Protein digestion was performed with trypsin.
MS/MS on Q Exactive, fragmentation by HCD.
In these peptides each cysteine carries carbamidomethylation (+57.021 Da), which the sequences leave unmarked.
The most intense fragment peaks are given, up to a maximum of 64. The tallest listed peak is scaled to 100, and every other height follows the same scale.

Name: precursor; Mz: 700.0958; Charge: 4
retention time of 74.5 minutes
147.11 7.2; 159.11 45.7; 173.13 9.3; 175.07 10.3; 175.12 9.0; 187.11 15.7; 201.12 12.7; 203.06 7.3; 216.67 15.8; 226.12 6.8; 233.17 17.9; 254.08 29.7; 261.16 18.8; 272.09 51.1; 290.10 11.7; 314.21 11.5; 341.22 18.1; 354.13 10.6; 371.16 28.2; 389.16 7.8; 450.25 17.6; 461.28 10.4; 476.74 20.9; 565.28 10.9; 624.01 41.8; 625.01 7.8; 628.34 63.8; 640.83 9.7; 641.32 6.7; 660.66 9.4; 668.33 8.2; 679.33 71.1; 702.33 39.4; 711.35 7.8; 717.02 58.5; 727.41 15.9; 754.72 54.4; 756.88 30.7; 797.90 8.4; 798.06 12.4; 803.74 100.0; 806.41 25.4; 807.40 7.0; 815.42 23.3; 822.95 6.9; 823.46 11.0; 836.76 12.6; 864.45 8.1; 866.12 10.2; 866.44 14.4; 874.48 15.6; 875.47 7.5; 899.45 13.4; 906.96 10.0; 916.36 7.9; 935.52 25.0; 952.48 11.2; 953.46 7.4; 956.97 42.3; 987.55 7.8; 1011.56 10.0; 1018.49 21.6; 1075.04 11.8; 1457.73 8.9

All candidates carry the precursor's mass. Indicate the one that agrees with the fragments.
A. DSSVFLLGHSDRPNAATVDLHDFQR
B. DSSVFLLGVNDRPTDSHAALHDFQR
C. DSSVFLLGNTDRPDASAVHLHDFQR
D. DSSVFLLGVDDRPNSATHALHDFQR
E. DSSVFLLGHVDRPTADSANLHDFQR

Option C. How many b and y ions match? 14 for A, 14 for B, 17 for C, 14 for D and 15 for E.

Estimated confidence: 0.99
Peak annotations:
- 175.12: y1+
- 450.25: y3+
- 565.28: y4+
- 702.33: y5+
- 815.42: y6+
- 952.48: y7+
- 476.74: y7++
- 640.83: y11++
- 1018.49: y18++
- 679.33: y18+++
- 1075.04: y19++
- 717.02: y19+++
- 754.72: y20+++
- 803.74: y21+++
- 836.76: y22+++
- 203.06: b2+
- 290.10: b3+
- 272.09: b3-H2O+
- 371.16: b4-H2O+
- 175.07: a2+
- 159.11: SV-CO internal
- 187.11: SV internal
- 233.17: FL-CO internal
- 261.16: FL internal